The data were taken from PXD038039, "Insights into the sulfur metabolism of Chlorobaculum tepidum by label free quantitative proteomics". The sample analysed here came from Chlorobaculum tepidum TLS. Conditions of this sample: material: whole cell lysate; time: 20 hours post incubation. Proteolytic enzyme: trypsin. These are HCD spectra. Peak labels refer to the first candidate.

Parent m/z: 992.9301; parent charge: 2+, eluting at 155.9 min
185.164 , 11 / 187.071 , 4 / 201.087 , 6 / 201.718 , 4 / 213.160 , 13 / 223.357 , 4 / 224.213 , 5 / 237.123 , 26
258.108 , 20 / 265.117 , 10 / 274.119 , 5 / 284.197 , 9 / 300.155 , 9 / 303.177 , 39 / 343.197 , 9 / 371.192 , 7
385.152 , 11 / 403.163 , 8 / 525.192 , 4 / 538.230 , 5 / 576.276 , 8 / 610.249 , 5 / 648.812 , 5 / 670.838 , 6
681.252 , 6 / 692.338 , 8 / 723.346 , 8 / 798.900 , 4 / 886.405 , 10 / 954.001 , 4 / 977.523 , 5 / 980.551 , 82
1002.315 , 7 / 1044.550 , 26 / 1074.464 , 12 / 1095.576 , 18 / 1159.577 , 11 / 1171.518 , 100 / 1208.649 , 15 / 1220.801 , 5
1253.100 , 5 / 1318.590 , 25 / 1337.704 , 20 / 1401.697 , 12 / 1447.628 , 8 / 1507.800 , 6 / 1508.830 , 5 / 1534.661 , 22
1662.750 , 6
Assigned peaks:
303.177  y3 +GAR
576.276  y6 +TGD
723.346  y7 +F
886.405  y8 +Y
1074.464  y10 +GM
1171.518  y11 +P
1318.590  y12 +F
1447.628  y13 +E
1534.661  y14 +S
265.117  b2 +TY
538.230  b4 +WS
237.123  a2
274.119  int. WS
385.152  int. WSE-H2O
403.163  int. WSE
Assignment: TYWSEFPGMYFTGDGAR
Chance of being right: 99%
Modifications: none
Elemental formula: C92H121N21O27S
Monoisotopic mass: 1983.8461 Da
Precursor error: -0.3 ppm
Intensity explained: 45%
Protein: Acetyl-coenzyme A synthetase (acsA, Q8KBY0)
Residues: 499-515
Species: Chlorobaculum tepidum
Precursor neutral mass: 1983.846 Da
Order not fixed by the main ion series: T1-Y2, G8-M9, T12-D14, G15-R17